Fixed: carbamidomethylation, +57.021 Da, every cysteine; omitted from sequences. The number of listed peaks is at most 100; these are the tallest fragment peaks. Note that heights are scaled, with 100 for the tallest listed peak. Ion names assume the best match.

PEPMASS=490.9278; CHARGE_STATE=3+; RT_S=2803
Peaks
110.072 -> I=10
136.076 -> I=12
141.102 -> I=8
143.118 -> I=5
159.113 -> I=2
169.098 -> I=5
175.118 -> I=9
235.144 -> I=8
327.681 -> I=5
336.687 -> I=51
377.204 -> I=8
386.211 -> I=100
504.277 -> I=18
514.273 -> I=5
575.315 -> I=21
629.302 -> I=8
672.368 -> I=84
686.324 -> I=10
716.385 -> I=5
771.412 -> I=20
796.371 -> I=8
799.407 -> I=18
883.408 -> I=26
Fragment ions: 175.12 -> y1 | 504.28 -> y4 | 575.32 -> y5 | 672.37 -> y6 | 336.69 -> y6 2+ | 514.27 -> b4 | 629.30 -> b5 | 686.32 -> b6 | 799.41 -> b7 | 327.68 -> y6-H2O 2+ | 771.41 -> a7 | 141.10 -> int(PA-CO) | 169.10 -> int(PA)
Ranking:
1. RNDKDGIPATVER	confident
Modified residues: none
Theoretical neutral mass: 1469.7587 Da
Intensity explained: 59%
Bond coverage: 7 of 12
Neutral mass: 1469.762 Da
Stretches of unproven order: R1-K4, T10-E12

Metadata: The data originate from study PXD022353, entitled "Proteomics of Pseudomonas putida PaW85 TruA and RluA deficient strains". The sample was taken from Pseudomonas putida KT2440. The sample: strain: PaW85 (KT2440 isogenic); material: whole cells; genotype: wild type; medium: M9 glucose + casamino acids; time: mid-log phase. Proteolysis: trypsin. Acquisition instrument: LTQ Orbitrap XL.